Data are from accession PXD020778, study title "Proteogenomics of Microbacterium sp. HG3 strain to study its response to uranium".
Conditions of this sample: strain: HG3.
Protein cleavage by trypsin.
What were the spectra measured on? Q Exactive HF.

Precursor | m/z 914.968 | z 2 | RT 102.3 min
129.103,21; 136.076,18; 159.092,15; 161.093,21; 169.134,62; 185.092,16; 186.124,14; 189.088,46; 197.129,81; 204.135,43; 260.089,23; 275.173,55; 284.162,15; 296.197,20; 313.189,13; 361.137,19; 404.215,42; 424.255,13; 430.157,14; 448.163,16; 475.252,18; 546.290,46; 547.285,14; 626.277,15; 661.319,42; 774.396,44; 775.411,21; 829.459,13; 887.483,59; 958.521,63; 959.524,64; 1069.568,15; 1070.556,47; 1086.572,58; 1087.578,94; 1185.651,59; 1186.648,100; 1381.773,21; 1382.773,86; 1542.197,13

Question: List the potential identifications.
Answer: TSGDSPVVQALIDAAEAGK (almost certain)

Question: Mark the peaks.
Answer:
* 197.129 = internal PV
* 959.524 = y10+ M+1
* 958.521 = y10+
* 169.134 = internal PV-CO
* 887.483 = y9+
* 1185.651 = y12+
* 1086.572 = y11+
* 275.173 = y3+
* 189.088 = b2+
* 546.290 = y6+
* 774.396 = y8+
* 204.135 = y2+
* 404.215 = y4+
* 661.319 = y7+
* 260.089 = internal SGD
* 1381.773 = y14+
* 129.103 = y1-H2O+
* 161.093 = a2+
* 296.197 = internal PVV
* 361.137 = b4+
* 475.252 = y5+
* 448.163 = b5+
* 185.092 = internal SP
* 284.162 = internal SPV
* 626.277 = b7-H2O+
* 430.157 = b5-H2O+
* 186.124 = y2-H2O+
* 313.189 = internal QAL
* 424.255 = internal PVVQ